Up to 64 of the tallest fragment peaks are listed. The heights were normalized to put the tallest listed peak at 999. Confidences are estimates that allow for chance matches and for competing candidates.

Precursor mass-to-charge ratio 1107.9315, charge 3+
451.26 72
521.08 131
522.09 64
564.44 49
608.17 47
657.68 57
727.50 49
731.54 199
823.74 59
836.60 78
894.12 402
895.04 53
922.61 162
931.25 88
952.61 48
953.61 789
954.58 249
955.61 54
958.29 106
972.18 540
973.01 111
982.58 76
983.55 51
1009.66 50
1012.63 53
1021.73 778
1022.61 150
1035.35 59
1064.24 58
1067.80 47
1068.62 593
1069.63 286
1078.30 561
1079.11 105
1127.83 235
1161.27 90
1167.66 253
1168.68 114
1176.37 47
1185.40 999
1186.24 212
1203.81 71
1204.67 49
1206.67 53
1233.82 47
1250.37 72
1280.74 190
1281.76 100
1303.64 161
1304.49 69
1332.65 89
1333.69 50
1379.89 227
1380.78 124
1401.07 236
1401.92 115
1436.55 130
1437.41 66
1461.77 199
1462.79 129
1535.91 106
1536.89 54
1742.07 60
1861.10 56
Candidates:
1) [+304.2071]-DFVDHVDTVEPIDGVVLVDPEYLK[+304.2071] [0.99]
Formula: C140[13C]14H239N29[15N]4O47
Precursor error: +1.5 ppm
Intensity explained: 75%
Bond coverage: 13 of 23
Protein match: Arrestin-C (ARR3, P36575)
Residues: 22-45
Observed mass: 3320.773 Da
Residues whose order the peaks leave open: D1-V9, P11-I12, P20-E21
Labelled peaks:
b(19)++ 1185.40
y(5) 953.61
b(16)++ 1021.73
y(6) 1068.62
b(17)++ 1078.30
b(15)++ 972.18
b(13)++ 894.12
y(6) isotope 1069.63
y(7) 1167.66
y(5) isotope 954.58
b(18)++ 1127.83
y(9) 1379.89
b(10)++ 731.54
b(10) 1461.77
y(8) 1280.74
b(14)++ 922.61
b(23)++ 1436.55
b(10) isotope 1462.79
y(9) isotope 1380.78
y(7) isotope 1168.68
y(11) 1535.91
y(8) isotope 1281.76
b(9) 1332.65
y(14)++ 931.25
b(12)++ 836.60
y(1) 451.26
y(14) 1861.10
y(11) isotope 1536.89
b(16)-H2O++ 1012.63
b(9) isotope 1333.69
y(3) 727.50
y(2) 564.44
b(19)-H2O++ 1176.37

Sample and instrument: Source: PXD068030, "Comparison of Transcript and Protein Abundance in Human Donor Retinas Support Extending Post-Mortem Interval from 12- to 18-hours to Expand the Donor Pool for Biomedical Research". Taxonomy: Homo sapiens. Recorded for this sample: material: retina (macular punch inferior to fovea); mixed in multiplex: post-mortem interval 12 h and 18 h, 7 donors; fraction: high pH fraction 22% acetonitrile. The peptides come from proteins digested with trypsin. Instrument: Orbitrap Eclipse; fragmentation: CID. Fragment m/z values are accurate only to about 0.5.